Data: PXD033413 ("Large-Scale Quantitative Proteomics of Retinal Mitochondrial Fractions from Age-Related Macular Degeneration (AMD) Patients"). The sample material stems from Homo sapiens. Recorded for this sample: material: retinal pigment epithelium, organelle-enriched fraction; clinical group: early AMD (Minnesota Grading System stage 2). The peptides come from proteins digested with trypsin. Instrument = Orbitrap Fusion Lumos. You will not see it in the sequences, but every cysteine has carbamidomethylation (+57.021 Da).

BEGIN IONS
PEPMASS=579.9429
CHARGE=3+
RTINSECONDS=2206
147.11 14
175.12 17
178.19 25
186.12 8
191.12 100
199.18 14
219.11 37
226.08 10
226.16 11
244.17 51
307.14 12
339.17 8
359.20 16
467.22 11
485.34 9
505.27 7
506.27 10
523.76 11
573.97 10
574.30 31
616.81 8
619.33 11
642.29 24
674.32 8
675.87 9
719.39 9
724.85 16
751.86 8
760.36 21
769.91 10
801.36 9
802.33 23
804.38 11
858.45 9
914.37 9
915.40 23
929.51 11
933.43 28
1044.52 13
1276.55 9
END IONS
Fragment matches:
m/z 147.11: y1 +K
m/z 244.17: y2 +P
m/z 485.34: y4 +KI
m/z 858.45: y7 +EED
m/z 1044.52: y9 +DA
m/z 616.81: y11^2+ +ST
m/z 674.32: y12^2+ +D
m/z 724.85: y13^2+ +T
m/z 760.36: y14^2+ +A
m/z 219.11: b2 +AF
m/z 226.16: y2-18
m/z 191.12: a2
Putative IDs: {"AFATDSTDAEEDKIPK": "high"}
Mods: none; Molecular formula: C74H116N18O30; Explained intensity: 44%; Bonds covered: 9 of 15; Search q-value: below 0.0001; Protein: S-arrestin (SAG, P10523); Species: Homo sapiens; Order not fixed by the main ion series: A1-F2, S6-T7, D8-A9, E10-D12, K13-I14